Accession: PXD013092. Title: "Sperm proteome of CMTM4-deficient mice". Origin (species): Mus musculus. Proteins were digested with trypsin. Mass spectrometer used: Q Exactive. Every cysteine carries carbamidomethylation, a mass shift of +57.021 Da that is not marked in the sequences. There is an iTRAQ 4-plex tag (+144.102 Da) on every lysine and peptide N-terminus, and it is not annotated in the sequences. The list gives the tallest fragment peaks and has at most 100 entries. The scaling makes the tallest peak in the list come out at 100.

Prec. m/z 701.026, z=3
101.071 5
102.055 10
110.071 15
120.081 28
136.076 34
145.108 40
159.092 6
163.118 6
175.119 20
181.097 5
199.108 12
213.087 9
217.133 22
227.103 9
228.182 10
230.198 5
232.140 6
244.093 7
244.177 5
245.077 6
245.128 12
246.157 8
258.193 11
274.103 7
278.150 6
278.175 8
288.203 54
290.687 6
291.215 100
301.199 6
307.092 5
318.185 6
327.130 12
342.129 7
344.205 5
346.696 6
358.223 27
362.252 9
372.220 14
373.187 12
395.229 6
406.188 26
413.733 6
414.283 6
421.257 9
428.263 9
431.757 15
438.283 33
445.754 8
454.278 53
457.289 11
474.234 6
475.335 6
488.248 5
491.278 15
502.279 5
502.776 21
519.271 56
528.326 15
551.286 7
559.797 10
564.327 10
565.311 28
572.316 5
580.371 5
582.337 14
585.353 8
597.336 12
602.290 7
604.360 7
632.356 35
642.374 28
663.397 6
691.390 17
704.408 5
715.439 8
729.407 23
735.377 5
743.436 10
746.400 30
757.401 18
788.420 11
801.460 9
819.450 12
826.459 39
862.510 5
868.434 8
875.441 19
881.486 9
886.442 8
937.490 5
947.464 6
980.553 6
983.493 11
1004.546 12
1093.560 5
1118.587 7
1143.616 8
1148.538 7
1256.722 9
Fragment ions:
  102.055 immonium E
  120.081 immonium F
  136.076 immonium Y
  145.108 tag ion
  290.687 b(2)++
  291.215 y(1)
  342.129 internal-PED
  372.220 b(3)++
  421.257 y(2)-NH3
  438.283 y(2)
  445.754 b(4)++
  502.776 b(5)++
  551.286 b(6)-NH3++
  559.797 b(6)++
  580.371 b(2)
  585.353 y(3)
  642.374 y(4)
  715.439 a(3)
  743.436 b(3)
  757.401 y(5)
  868.434 y(6)-H2O
  886.442 y(6)
  983.493 y(7)
  1004.546 b(5)
  1118.587 b(6)
What it could be:
- KYYFNNPEDGFFK	high
Chemical formula: C93[13C]9H141N20[15N]3O25
Explained intensity: 32%
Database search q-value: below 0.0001
Species: Mus musculus
Precursor neutral mass: 2100.056 Da